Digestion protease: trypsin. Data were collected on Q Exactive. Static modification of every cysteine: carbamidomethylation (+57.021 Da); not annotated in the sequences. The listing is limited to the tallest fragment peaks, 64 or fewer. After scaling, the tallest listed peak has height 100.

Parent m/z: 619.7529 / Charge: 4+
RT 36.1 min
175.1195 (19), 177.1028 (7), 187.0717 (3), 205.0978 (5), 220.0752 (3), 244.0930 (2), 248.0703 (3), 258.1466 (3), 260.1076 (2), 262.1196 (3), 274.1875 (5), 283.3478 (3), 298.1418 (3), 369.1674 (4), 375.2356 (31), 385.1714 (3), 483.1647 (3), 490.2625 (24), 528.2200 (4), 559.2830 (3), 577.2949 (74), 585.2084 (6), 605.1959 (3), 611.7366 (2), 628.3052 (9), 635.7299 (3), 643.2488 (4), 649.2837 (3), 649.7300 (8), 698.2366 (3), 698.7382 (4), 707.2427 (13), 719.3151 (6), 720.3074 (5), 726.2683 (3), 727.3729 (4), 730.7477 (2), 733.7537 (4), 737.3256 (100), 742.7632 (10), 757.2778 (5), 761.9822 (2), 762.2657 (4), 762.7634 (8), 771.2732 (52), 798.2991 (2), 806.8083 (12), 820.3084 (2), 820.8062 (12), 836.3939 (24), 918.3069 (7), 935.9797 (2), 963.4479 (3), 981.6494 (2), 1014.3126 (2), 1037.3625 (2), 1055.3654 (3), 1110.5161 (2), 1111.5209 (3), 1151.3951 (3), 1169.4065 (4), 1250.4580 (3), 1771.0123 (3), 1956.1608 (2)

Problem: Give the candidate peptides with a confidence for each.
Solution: GFGEHDCDHNEDAGVVCSDTVR 0.99

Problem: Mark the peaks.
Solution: {"175.1195": "y1", "177.1028": "a2", "187.0717": "internal GE", "205.0978": "b2", "220.0752": "internal CS-CO", "244.0930": "internal NE", "248.0703": "internal CS", "260.1076": "internal VC", "262.1196": "b3", "274.1875": "y2", "369.1674": "y6(2+)", "375.2356": "y3", "490.2625": "y4", "528.2200": "b5", "559.2830": "y5-H2O", "577.2949": "y5", "585.2084": "b10(2+)", "643.2488": "b6", "649.7300": "b11(2+)", "698.2366": "b12-H2O(2+)", "698.7382": "b12-H2O(2+) 13C", "707.2427": "b12(2+)", "719.3151": "y6-H2O", "733.7537": "b13-H2O(2+)", "737.3256": "y6", "742.7632": "b13(2+)", "762.2657": "b14-H2O(2+)", "762.7634": "b14-NH3(2+)", "771.2732": "b14(2+)", "820.8062": "b15(2+)", "836.3939": "y7", "918.3069": "b8", "1037.3625": "b9-H2O", "1055.3654": "b9", "1151.3951": "b10-H2O", "1169.4065": "b10"}

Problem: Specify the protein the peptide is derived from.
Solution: Soluble scavenger receptor cysteine-rich domain-containing protein SSC5D (LOC127367859, A0A8C4EB76), residues 320 to 341.

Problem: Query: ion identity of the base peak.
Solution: m/z 737.3256: y6, the last 6 residues (CSDTVR), charge 1+.

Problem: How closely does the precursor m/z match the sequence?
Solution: Error in ppm: +0.4 (calculated m/z 619.7527).